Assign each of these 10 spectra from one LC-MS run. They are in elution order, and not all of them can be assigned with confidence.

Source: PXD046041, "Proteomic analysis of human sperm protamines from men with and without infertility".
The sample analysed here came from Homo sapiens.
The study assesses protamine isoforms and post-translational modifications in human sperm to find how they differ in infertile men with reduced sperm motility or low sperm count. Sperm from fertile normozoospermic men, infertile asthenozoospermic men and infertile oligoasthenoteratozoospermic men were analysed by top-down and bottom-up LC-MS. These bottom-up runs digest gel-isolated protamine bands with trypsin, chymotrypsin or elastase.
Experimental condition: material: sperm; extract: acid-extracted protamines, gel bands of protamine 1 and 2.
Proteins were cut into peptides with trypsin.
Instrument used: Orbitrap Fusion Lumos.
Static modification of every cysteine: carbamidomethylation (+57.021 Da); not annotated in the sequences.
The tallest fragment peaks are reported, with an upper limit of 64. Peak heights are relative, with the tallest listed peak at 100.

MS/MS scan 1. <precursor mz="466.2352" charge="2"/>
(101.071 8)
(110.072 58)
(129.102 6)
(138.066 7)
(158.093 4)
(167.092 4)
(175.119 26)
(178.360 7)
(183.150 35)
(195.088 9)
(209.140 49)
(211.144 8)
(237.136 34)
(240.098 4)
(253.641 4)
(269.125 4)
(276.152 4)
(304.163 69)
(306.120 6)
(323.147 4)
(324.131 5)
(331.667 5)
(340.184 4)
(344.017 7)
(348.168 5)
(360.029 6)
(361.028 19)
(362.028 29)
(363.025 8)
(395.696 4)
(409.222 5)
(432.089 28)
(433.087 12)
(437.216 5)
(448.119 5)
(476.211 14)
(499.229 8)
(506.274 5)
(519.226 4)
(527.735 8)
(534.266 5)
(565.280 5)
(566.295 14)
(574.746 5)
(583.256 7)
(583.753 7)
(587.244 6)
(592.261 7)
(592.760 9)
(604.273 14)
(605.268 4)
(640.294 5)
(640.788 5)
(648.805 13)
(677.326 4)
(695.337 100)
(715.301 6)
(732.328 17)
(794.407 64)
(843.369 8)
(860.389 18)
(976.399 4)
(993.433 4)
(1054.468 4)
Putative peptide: HVEVYER (confident, 98%)
Fragment assignments:
110.072  H immonium
158.093  y1-NH3+
175.119  y1+
209.140  a2+
237.136  b2+
304.163  y2+
566.295  y4+
677.326  y5-H2O+
695.337  y5+
794.407  y6+

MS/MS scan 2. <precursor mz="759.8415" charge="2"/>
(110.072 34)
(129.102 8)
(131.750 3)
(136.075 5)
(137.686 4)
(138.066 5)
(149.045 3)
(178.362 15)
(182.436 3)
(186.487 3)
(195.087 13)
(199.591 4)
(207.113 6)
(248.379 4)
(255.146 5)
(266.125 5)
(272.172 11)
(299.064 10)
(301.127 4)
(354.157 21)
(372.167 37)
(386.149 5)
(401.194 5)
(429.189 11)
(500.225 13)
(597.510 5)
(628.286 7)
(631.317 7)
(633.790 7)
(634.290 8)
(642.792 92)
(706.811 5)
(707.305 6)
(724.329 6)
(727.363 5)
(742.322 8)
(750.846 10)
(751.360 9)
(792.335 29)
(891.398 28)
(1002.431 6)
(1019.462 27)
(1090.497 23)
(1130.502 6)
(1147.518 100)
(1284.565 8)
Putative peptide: AYHGAQVCSGTN[+0.9840]PR (possible, 60%) or something unlisted (possible, 40%)
Fragment assignments:
110.072  H immonium
136.075  Y immonium
195.087  internal-HG
207.113  a2+
255.146  y2-NH3+
266.125  internal-HGA
272.172  y2+
354.157  b3-H2O+
372.167  b3+
401.194  a4+
429.189  b4+
500.225  b5+
628.286  b6+
633.790  y12-H2O++
634.290  y12-H2O++ 13C
642.792  y12++
724.329  y13++
727.363  b7+
750.846  precursor-H2O++
792.335  y7+
891.398  y8+
1002.431  y9-NH3+
1019.462  y9+
1090.497  y10+
1130.502  y11-NH3+
1147.518  y11+
1284.565  y12+

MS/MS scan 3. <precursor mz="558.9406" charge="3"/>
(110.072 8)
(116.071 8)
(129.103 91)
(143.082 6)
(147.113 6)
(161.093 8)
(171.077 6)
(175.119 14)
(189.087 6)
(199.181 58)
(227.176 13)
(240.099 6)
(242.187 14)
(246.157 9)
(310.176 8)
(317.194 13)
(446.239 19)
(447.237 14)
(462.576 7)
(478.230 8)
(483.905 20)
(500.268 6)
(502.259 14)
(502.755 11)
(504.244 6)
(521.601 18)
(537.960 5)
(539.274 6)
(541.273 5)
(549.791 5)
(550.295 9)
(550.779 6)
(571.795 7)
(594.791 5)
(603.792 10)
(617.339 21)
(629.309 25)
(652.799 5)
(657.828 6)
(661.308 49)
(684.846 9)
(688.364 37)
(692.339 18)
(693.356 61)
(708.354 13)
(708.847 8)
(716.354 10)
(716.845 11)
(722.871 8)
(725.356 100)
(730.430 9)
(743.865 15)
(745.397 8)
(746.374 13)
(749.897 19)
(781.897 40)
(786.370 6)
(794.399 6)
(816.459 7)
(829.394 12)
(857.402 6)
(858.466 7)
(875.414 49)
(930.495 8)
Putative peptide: STATDLEKHPYEQR (probable, 90%)
Fragment assignments:
110.072  H immonium
161.093  a2+
171.077  b2-H2O+
175.119  y1+
189.087  b2+
657.828  y10++
692.339  y5+
708.354  y11++
743.865  y12++
794.399  y13++
829.394  y6+

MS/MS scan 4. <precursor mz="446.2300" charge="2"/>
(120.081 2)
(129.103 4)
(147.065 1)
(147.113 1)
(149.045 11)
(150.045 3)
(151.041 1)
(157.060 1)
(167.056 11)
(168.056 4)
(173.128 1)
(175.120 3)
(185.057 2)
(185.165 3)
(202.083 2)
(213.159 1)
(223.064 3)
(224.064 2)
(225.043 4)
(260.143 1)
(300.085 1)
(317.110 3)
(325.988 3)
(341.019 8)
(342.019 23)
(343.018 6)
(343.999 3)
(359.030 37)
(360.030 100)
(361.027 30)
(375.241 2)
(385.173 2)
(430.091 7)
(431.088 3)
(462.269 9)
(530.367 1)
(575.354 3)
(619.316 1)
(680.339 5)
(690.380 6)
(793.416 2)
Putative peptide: SNDLSSLR (likely, 80%) or something unlisted (unlikely, 20%)
Fragment assignments:
175.120  y1+
185.057  b2-NH3+
202.083  b2+
300.085  b3-NH3+
317.110  b3+
375.241  y3+
462.269  y4+
575.354  y5+
690.380  y6+

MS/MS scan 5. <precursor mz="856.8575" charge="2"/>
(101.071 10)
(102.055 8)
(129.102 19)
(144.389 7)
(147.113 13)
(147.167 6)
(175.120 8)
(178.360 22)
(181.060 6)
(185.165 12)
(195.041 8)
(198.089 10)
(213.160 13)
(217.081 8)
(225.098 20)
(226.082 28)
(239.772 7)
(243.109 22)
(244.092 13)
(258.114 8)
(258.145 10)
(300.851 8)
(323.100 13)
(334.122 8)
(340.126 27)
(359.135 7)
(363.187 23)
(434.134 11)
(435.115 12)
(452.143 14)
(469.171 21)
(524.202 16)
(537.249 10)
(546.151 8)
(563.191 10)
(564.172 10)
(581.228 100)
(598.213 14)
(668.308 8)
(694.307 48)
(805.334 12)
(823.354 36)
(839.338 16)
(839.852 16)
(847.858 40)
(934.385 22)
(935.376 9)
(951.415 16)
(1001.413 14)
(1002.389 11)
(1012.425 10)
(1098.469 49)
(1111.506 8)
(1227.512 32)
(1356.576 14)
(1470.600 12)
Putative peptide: no reliable match

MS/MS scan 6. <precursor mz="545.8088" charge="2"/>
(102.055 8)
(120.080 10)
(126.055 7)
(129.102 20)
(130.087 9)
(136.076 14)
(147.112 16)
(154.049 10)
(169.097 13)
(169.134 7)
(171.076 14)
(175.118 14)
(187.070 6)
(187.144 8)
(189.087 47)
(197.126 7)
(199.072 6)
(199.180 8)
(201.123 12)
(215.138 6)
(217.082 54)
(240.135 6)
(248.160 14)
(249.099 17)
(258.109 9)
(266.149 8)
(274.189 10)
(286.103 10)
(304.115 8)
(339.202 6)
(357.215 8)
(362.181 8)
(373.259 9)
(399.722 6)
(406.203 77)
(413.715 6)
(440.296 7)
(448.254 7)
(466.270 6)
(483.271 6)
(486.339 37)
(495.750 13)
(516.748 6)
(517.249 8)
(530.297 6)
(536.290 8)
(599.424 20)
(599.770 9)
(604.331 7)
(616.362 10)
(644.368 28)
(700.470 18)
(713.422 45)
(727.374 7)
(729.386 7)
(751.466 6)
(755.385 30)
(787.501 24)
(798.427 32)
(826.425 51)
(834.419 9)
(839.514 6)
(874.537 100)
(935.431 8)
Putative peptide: SESSTILVVR (confident, 99%)
Fragment assignments:
102.055  E immonium
175.118  y1+
189.087  a2+
199.072  b2-H2O+
217.082  b2+
274.189  y2+
286.103  b3-H2O+
304.115  b3+
373.259  y3+
486.339  y4+
599.424  y5+
700.470  y6+
787.501  y7+
874.537  y8+

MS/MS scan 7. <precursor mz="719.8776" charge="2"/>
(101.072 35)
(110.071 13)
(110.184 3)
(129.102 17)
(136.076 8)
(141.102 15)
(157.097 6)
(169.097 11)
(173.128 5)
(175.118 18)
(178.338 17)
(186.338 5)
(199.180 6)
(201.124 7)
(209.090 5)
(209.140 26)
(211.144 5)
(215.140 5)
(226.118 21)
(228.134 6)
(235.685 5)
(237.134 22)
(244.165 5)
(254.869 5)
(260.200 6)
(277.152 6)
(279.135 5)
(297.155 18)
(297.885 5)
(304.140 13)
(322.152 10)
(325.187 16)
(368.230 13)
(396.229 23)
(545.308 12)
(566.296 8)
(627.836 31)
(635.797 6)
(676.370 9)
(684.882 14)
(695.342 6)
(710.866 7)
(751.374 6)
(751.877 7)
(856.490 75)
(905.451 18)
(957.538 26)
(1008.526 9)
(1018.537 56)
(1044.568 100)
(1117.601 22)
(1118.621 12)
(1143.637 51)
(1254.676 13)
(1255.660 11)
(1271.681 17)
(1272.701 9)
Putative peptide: SPHVLCVTQ[+0.9840]QLR (possible, 50%) or SPHVLCVTQQ[+0.9840]LR (possible, 45%)
The fragments leave the site open.
Fragment assignments (first sequence):
101.072  Q immonium
110.071  H immonium
157.097  a2+
175.118  y1+
304.140  b3-H2O+
322.152  b3+
545.308  y4+
627.836  y10++
676.370  y11++
710.866  precursor-H2O++
905.451  y7+
1018.537  y8+
1117.601  y9+
1254.676  y10+

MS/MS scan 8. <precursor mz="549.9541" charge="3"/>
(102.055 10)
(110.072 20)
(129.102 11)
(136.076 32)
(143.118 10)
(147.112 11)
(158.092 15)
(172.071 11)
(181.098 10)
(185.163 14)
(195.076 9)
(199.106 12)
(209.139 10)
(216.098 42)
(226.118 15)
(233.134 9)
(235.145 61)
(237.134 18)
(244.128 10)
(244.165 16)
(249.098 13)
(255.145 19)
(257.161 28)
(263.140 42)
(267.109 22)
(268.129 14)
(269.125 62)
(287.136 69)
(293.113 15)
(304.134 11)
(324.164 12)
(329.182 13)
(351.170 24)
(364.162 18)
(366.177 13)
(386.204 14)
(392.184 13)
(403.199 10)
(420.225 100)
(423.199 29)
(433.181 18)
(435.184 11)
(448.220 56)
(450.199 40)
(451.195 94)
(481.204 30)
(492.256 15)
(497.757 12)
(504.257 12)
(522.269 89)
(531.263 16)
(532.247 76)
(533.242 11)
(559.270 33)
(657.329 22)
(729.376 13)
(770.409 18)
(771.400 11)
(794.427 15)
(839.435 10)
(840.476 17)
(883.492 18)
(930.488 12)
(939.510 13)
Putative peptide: YVAM[+15.9949]QVPIAVPADEK picked at isotope +1 (likely, 75%) or something unlisted (unlikely, 25%)
Fragment assignments:
102.055  E immonium
129.102  y1-H2O+
136.076  Y immonium
147.112  y1+
235.145  a2+
263.140  b2+
481.204  b4+
559.270  y5+
729.376  y7+
939.510  y9+

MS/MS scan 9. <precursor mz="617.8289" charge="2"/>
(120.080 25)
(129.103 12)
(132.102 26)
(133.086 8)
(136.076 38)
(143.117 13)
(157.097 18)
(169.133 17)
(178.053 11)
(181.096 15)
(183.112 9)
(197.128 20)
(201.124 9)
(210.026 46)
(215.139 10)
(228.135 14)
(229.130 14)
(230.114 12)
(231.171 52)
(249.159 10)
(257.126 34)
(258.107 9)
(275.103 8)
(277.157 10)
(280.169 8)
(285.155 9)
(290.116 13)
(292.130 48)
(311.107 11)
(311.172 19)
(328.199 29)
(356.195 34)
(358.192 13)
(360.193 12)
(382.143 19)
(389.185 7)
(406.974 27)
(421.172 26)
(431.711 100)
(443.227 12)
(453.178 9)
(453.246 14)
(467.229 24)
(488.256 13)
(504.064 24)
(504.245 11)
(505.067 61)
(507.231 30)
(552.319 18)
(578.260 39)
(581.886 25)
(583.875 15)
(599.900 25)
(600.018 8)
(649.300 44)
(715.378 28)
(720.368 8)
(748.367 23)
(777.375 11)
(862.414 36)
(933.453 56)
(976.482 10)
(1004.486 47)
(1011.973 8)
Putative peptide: VGAGAPVYM[+15.9949]AAVL (confident, 99%)
Fragment assignments:
129.103  a2+
132.102  y1+
136.076  Y immonium
157.097  b2+
228.135  b3+
231.171  y2+
257.126  internal-GAGA
285.155  b4+
290.116  internal-M[+15.9949]AA
328.199  a5+
356.195  b5+
360.193  internal-PVY
382.143  internal-YM[+15.9949]A
389.185  internal-M[+15.9949]AAV
453.178  internal-YM[+15.9949]AA
453.246  b6+
507.231  internal-PVYM[+15.9949]
552.319  b7+
649.300  internal-PVYM[+15.9949]AA
715.378  b8+
862.414  b9+
933.453  b10+
1004.486  b11+

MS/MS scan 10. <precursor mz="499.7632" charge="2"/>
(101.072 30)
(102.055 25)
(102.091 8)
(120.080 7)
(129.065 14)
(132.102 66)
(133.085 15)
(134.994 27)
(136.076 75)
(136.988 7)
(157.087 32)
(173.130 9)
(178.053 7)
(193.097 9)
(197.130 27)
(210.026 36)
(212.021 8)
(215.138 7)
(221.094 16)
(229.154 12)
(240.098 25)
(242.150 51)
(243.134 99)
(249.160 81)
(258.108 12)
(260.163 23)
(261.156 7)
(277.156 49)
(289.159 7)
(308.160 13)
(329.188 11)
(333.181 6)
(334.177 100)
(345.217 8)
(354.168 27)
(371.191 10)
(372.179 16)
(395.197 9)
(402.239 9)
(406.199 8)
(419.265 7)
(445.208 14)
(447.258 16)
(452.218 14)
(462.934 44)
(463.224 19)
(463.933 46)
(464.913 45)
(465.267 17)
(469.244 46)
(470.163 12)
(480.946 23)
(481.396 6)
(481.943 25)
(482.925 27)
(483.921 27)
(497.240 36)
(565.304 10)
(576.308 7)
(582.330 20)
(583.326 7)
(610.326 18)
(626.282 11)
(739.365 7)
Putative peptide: YLGYLEQL (confident, 99%)
Fragment assignments:
101.072  Q immonium
102.055  E immonium
132.102  y1+
136.076  Y immonium
242.150  y2-H2O+
243.134  y2-NH3+
249.160  a2+
260.163  y2+
277.156  b2+
334.177  b3+
371.191  y3-H2O+
372.179  y3-NH3+
406.199  internal-YLE
447.258  internal-LGYL
463.224  internal-GYLE
469.244  a4+
497.240  b4+
582.330  a5+
610.326  b5+
739.365  b6+